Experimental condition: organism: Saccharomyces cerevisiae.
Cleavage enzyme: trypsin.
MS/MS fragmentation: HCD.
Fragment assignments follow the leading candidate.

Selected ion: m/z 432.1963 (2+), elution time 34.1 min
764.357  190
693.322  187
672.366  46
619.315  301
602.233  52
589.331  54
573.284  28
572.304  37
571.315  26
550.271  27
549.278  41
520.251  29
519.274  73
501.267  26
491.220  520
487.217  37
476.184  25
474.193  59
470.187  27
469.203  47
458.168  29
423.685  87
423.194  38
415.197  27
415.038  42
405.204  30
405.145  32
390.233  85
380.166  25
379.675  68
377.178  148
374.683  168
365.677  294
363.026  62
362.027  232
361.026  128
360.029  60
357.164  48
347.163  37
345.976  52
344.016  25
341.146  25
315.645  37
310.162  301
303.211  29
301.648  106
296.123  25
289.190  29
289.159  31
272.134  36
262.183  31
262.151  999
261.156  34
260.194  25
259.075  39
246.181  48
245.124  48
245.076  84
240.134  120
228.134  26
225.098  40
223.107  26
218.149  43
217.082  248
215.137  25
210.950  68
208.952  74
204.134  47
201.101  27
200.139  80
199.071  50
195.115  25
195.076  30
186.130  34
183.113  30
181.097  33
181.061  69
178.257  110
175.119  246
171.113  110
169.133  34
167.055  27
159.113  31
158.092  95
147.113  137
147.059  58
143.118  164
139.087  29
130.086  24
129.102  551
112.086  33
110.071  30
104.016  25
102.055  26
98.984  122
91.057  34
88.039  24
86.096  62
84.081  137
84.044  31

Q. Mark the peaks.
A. {"175.119": "y1 +R", "262.151": "y2 +S", "377.178": "y3 +D", "491.220": "y4 +N", "619.315": "y5 +K", "310.162": "y5 2+", "374.683": "y6 2+ +E", "245.076": "b2 +DE", "487.217": "b4 +KN", "158.092": "y1-NH3", "245.124": "y2-NH3", "474.193": "y4-NH3", "301.648": "y5-NH3 2+", "365.677": "y6-H2O 2+", "469.203": "b4-H2O", "470.187": "b4-NH3", "88.039": "a1", "217.082": "a2", "423.194": "precursor-H2O 2+", "423.685": "precursor-NH3 2+", "84.044": "Imm-E-H2O", "84.081": "Imm-K-NH3", "102.055": "Imm-E", "112.086": "Imm-R-NH3"}

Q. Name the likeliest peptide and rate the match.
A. DEKNDSR, 0.99

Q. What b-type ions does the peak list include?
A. b2 and b4.

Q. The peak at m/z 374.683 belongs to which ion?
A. m/z 374.683 is identified as y6 2+, representing the last 6 residues (EKNDSR), charge 2+.

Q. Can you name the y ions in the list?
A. y1, y2, y3, y4, y5 and y6.